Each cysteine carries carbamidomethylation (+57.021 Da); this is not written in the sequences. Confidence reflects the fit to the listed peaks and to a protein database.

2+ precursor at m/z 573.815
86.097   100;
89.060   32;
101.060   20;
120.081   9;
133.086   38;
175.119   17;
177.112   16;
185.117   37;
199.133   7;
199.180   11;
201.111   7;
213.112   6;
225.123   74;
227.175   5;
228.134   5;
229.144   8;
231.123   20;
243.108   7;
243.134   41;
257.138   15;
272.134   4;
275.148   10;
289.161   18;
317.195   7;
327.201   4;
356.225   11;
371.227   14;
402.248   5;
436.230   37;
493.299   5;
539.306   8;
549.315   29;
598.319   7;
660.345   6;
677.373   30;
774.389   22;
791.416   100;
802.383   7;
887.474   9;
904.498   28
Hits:
1. [Acetyl]-SLLNQLFNR (0.99)
Mods: acetylation on the N-terminus | Chemical formula: C51H83N15O15 | Share of listed intensity explained: 67% | Cleavages seen: 7 of 8 | Precursor neutral mass: 1145.615 Da
Peaks accounted for: 86.097 [L/I immonium] | 120.081 [F immonium] | 175.119 [y1] | 199.180 [internal LL-CO] | 225.123 [b2-H2O] | 227.175 [internal LL] | 228.134 [internal LN] | 243.108 [internal NQ] | 243.134 [b2] | 272.134 [y2-NH3] | 289.161 [y2] | 436.230 [y3] | 549.315 [y4] | 598.319 [b5] | 660.345 [y5-NH3] | 677.373 [y5] | 774.389 [y6-NH3] | 791.416 [y6] | 887.474 [y7-NH3] | 904.498 [y7]

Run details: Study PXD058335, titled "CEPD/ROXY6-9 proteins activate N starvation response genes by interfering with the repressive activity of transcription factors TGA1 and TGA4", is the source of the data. Species of origin: Arabidopsis thaliana. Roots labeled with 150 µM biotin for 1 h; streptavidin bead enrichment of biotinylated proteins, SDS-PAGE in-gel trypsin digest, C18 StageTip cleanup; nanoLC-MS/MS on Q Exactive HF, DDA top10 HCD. The sample: strain: Col-0; material: root; treatment: biotin 150 µM, 1 h; extract: streptavidin pull-down of biotinylated proteins. Digestion enzyme: trypsin. Spectra were acquired on Q Exactive HF. Where isotope peaks gave a fragment's charge, it was converted to its singly charged m/z.